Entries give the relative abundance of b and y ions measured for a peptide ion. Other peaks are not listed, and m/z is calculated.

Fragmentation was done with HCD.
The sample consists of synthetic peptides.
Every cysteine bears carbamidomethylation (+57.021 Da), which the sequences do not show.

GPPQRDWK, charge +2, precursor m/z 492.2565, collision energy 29
147.113 19 [y1],
155.081 32 [b2],
333.192 54 [y2],
463.746 16 [y7++],
651.321 84 [b6],
829.432 100 [y6],
837.400 8 [b7]

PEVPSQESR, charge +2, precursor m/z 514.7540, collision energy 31
175.119 1 [y1],
227.103 72 [b2],
262.151 4 [y2],
326.171 21 [b3],
352.172 8 [y6++],
391.194 1 [y3],
401.706 5 [y7++],
423.224 1 [b4],
519.252 1 [y4],
606.284 5 [y5],
703.337 100 [y6],
767.357 1 [b7],
802.405 22 [y7],
931.448 10 [y8]

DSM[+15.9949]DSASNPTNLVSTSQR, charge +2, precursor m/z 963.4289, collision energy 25
175.119 5 [y1],
350.102 12 [b3],
390.210 20 [y3],
465.129 12 [b4],
491.257 16 [y4],
552.161 12 [b5],
578.289 81 [y5],
623.198 15 [b6],
677.358 25 [y6],
710.230 8 [b7],
790.442 18 [y7],
824.273 8 [b8],
904.485 9 [y8],
1102.585 100 [y10],
1216.628 24 [y11],
1249.500 8 [b12],
1303.660 22 [y12],
1374.697 11 [y13],
1461.729 8 [y14]

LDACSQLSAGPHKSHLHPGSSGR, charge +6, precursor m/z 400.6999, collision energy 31
175.119 9 [y1],
229.118 28 [b2],
280.643 48 [y6++],
300.155 13 [b3],
319.172 8 [y3],
349.172 14 [y7++],
406.204 16 [y4],
433.894 10 [y12+++],
460.186 4 [b4],
463.226 39 [y5],
466.245 14 [y13+++],
485.252 28 [y14+++],
508.931 26 [y15+++],
517.760 12 [y10++],
537.941 31 [y16+++],
560.279 100 [y6],
581.807 11 [y11++],
618.322 6 [y18+++],
650.337 7 [y12++],
697.338 8 [y7]

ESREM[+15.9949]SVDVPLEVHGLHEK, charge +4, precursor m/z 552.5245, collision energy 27
147.113 3 [y1],
207.111 1 [y3++],
217.082 1 [b2],
276.155 4 [y2],
325.134 1 [b5++],
360.693 1 [y6++],
368.650 2 [b6++],
386.880 12 [y10+++],
410.227 2 [y7++],
413.214 2 [y3],
418.184 1 [b7++],
419.903 1 [y11+++],
474.749 2 [y8++],
475.698 3 [b8++],
502.226 1 [b4],
525.232 1 [b9++],
526.298 1 [y4],
531.291 7 [y9++],
579.817 100 [y10++],
583.320 6 [y5],
629.351 9 [y11++],
649.261 2 [b5],
664.339 5 [y17+++],
686.865 41 [y12++],
687.662 1 [b18+++],
693.349 2 [y18+++],
720.379 6 [y6],
736.293 6 [b6],
736.399 2 [y13++],
779.915 1 [y14++],
819.447 4 [y7],
835.361 1 [b7],
948.490 4 [y8],
950.388 6 [b8],
1049.457 2 [b9],
1061.574 1 [y9],
1158.627 4 [y10]

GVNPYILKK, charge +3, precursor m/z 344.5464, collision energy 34
136.074 100 [immonium Y],
147.113 88 [y1],
157.097 48 [b2],
251.192 2 [y4++],
271.140 10 [b3],
275.208 84 [y2],
332.723 3 [y5++],
368.193 7 [b4],
381.250 55 [y6++],
388.292 76 [y3],
438.271 2 [y7++],
501.376 73 [y4],
664.439 74 [y5],
761.492 35 [y6]

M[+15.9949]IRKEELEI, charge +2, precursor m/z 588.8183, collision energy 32
132.102 31 [y1],
261.145 17 [y2],
337.686 6 [b5++],
374.229 6 [y3],
402.208 37 [b6++],
417.228 12 [b3],
458.750 61 [b7++],
458.759 61 [y7++],
523.271 100 [b8++],
545.323 13 [b4],
674.365 25 [b5],
760.409 4 [y6],
803.408 99 [b6],
916.492 67 [b7],
916.510 67 [y7],
1045.535 38 [b8]

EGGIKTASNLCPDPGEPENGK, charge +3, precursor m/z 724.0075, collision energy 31
147.113 6 [y1],
187.071 3 [b2],
204.134 3 [y2],
244.093 4 [b3],
318.177 4 [y3],
329.182 5 [b7++],
414.198 47 [y8++],
429.719 6 [b9++],
471.712 3 [y9++],
486.261 6 [b10++],
520.238 20 [y10++],
544.273 55 [y5],
600.253 9 [y11++],
657.357 4 [b7],
673.315 3 [y6],
730.337 10 [y7],
744.389 3 [b8],
827.389 100 [y8],
858.432 39 [b9],
942.416 8 [y9],
971.516 28 [b10],
1039.469 69 [y10],
1131.546 8 [b11],
1199.500 4 [y11]

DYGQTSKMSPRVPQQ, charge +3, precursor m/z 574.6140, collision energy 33
147.076 100 [y1],
275.135 3 [y2],
279.098 24 [b2],
336.119 4 [b3],
372.188 12 [y3],
464.178 3 [b4],
471.256 3 [y4],
535.792 4 [y9++],
579.308 6 [y10++],
626.293 17 [b11++],
629.832 11 [y11++],
675.827 17 [b12++],
722.372 65 [y13++],
724.410 32 [y6],
788.383 28 [b14++],
811.442 20 [y7],
911.393 5 [b8],
942.483 22 [y8],
1070.578 4 [y9],
1157.609 6 [y10]

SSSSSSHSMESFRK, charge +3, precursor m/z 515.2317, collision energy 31
147.113 4 [y1],
175.071 22 [b2],
269.161 2 [y4++],
303.214 1 [y2],
399.202 1 [y6++],
442.718 3 [y7++],
511.248 9 [y8++],
537.314 5 [y4],
554.764 8 [y9++],
598.280 19 [y10++],
641.796 36 [y11++],
666.357 5 [y5],
685.312 100 [y12++],
728.828 22 [y13++],
797.397 5 [y6],
884.429 8 [y7],
1021.488 1 [y8]

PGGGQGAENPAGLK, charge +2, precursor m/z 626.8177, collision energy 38
147.113 41 [y1],
155.081 44 [b2],
212.103 38 [b3],
260.197 13 [y2],
269.124 33 [b4],
317.218 39 [y3],
388.255 10 [y4],
397.183 22 [b5],
454.204 4 [b6],
485.308 100 [y5],
525.242 10 [b7],
599.351 26 [y6],
654.284 15 [b8],
728.394 17 [y7],
768.327 35 [b9],
799.431 13 [y8],
856.452 49 [y9],
865.380 2 [b10],
936.417 2 [b11],
984.511 4 [y10],
993.438 8 [b12],
1041.532 7 [y11],
1098.554 12 [y12],
1155.575 28 [y13]